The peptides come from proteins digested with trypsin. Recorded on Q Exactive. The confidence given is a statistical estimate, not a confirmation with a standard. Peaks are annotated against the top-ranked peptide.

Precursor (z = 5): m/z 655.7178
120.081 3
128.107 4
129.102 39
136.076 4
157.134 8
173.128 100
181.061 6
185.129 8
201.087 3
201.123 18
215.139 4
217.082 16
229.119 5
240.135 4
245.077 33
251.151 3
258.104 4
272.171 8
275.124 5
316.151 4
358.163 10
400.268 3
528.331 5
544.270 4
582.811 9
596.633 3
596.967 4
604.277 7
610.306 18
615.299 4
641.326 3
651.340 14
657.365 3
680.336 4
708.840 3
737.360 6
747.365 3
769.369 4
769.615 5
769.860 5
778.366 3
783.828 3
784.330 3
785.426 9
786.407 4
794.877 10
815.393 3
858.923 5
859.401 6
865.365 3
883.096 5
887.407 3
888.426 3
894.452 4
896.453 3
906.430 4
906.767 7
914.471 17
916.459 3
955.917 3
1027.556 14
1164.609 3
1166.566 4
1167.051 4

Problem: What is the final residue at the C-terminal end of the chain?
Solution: It is arginine (R).

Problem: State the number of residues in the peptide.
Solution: Length: 30 residues.

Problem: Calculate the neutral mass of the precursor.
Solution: 3273.553 Da, which is the difference m/z − 1.00728 multiplied by 5.

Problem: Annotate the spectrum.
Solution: 157.134 int IA-28, 173.128 a(2), 185.129 int IA, 201.087 int AE, 201.123 b(2), 217.082 int DE-28, 229.119 int LD, 245.077 int DE, 251.151 int HI, 272.171 y(2), 275.124 int HH, 316.151 b(3), 358.163 int LDE, 400.268 y(3), 528.331 y(4), 582.811 y(9)^2, 596.633 y(15)^3, 596.967 y(15)^3 iso1, 651.340 y(10)^2, 657.365 y(5), 737.360 y(12)^2, 785.426 y(6), 794.877 y(13)^2, 858.923 y(14)^2, 894.452 y(15)^2, 896.453 y(7)-18, 906.430 y(25)^3, 906.767 y(25)^3 iso1, 914.471 y(7), 1027.556 y(8), 1164.609 y(9), 1166.566 y(21)^2

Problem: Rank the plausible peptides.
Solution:
- SLDEIAGEKSAAAEDAKDGDHHIEQEQKPR | 99%

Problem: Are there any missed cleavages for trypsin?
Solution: It contains 2, located after K9 and K17.

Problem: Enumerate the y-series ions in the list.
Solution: y2, y3, y4, y5, y6, y7, y8, y9, y10, y12, y13, y14, y15, y21 and y25.

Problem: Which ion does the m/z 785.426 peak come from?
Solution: You are looking at y(6) at m/z 785.426, which corresponds to the last 6 residues (QEQKPR), charge 1+.